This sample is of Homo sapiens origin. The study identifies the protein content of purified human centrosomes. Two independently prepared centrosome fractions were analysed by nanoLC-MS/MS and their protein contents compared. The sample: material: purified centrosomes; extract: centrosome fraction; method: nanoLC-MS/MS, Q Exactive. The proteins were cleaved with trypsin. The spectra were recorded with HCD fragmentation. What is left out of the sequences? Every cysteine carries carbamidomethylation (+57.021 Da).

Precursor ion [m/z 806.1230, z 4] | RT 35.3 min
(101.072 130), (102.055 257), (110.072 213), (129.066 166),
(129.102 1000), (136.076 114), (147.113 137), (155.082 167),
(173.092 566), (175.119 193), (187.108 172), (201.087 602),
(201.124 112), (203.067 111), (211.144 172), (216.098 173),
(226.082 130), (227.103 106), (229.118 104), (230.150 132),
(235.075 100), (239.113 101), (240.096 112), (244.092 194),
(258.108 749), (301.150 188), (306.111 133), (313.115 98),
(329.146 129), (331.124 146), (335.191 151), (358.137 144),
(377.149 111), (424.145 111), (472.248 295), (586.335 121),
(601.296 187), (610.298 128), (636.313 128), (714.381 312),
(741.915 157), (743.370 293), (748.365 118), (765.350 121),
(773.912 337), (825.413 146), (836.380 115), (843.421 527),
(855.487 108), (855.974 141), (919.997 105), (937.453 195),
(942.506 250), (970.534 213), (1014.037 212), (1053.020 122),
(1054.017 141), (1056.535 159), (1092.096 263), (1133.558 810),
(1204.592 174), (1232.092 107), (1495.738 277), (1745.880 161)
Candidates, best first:
- AEGASDVENNEGVTNHTPVNENVELEHSTK isolated at M+1: 0.85
- anything else: 0.15
Mods: none; Elemental formula: C131H206N40O55; Share of listed intensity explained: 50%; Bonds covered: 12 of 29; Protein's organism: Homo sapiens; Neutral mass: 3220.463 Da (M+1 peak); Residues the ladder does not order: A1-E2, S5-E11, G12-T17, P18-E21, N22-V23, S28-T29
Labelled peaks: 102.055 = imm(E), 110.072 = imm(H), 129.102 = y_1-H2O, 147.113 = y_1, 173.092 = a_2, 201.087 = b_2, 216.098 = int. GAS, 230.150 = y_2-H2O, 240.096 = b_3-H2O, 258.108 = b_3, 301.150 = y_5^2, 329.146 = b_4, 331.124 = int. GASD, 335.191 = y_3, 358.137 = int. ENN, 472.248 = y_4, 601.296 = y_5, 714.381 = y_6, 748.365 = y_13^2, 825.413 = y_7-H2O, 843.421 = y_7, 1053.020 = y_19^2, 1056.535 = y_9, 1495.738 = y_13